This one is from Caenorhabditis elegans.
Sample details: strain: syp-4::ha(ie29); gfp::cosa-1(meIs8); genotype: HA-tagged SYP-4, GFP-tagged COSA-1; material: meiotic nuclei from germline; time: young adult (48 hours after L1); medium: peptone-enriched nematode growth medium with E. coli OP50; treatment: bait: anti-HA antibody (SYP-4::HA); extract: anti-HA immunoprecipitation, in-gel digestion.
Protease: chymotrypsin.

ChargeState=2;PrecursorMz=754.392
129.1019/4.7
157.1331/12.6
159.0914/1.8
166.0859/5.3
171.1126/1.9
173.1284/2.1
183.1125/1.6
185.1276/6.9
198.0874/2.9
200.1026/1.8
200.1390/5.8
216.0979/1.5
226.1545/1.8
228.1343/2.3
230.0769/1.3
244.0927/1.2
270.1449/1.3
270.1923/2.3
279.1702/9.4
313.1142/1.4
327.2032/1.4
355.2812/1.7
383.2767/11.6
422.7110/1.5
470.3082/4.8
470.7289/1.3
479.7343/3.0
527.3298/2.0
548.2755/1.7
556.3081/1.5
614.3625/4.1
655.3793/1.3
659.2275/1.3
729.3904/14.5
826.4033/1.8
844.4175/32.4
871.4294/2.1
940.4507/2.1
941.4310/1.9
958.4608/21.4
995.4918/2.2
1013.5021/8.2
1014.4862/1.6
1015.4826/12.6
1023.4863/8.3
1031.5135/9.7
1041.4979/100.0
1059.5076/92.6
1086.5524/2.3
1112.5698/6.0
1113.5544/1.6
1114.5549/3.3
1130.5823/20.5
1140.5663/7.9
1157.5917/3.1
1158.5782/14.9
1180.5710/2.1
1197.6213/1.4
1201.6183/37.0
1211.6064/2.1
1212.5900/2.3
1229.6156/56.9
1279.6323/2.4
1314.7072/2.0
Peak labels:
166.09	y1 +F
279.17	y2 +I
270.19	b2 +RI
383.28	b3 +I
470.31	b4 +S
527.33	b5 +G
614.36	b6 +S
729.39	b7 +D
844.42	b8 +D
422.71	b8^2
958.46	b9 +N
479.73	b9^2
1059.51	b10 +T
1158.58	b11 +V
1229.62	b12 +A
826.40	b8-H2O
940.45	b9-H2O
941.43	b9-NH3
470.73	b9-H2O^2
1041.50	b10-H2O
1140.57	b11-H2O
1211.61	b12-H2O
1212.59	b12-NH3
355.28	a3
1031.51	a10
1130.58	a11
1201.62	a12
157.13	int. AI-CO
171.11	int. VA
185.13	int. AI
198.09	int. NT-H2O
216.10	int. NT
230.08	int. DN
Assignment: RIISGSDDNTVAIF
Reliability: confident, 99%
Other contenders: none
Elemental formula: C65H106N18O23
Monoisotopic mass: 1506.7678 Da
Matched intensity: 84%
Precursor neutral mass: 1506.769 Da